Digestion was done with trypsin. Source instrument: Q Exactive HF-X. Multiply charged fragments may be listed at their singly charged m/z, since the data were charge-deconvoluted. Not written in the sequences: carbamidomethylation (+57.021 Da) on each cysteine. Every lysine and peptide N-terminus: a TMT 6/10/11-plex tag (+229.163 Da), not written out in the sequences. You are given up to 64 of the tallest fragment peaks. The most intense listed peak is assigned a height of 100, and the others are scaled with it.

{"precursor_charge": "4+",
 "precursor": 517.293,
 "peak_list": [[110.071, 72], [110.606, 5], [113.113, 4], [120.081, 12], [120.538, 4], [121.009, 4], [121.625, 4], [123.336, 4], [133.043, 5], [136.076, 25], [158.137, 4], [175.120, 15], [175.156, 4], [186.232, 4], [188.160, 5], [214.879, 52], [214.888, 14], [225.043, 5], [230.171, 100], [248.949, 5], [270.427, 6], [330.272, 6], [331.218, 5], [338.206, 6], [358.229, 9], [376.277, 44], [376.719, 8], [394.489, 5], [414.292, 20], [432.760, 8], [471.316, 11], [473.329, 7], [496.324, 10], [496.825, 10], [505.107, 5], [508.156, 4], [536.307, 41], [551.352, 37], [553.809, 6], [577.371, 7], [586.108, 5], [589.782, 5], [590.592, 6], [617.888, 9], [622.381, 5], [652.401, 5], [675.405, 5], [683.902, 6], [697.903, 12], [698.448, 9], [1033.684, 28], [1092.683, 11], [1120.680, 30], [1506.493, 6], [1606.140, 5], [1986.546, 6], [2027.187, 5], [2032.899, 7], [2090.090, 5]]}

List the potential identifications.
QIYKELCHCK (0.99)

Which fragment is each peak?
y1 +K 376.277; y2 +C 536.307; b1 +Q 358.229; b2 +I 471.316; b4++ +YK 496.324; b5 +E 1120.680; a5 1092.683; imm H 110.071; imm C(cam) 133.043; imm Y 136.076; tag ion 230.171; b4++ isotope 496.825

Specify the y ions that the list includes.
y1 and y2.

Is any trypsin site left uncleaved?
After K4; 1 in total.

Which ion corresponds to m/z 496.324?
The ion observed at m/z 496.324 is b4++. It represents the first 4 residues (QIYK), charge 2+.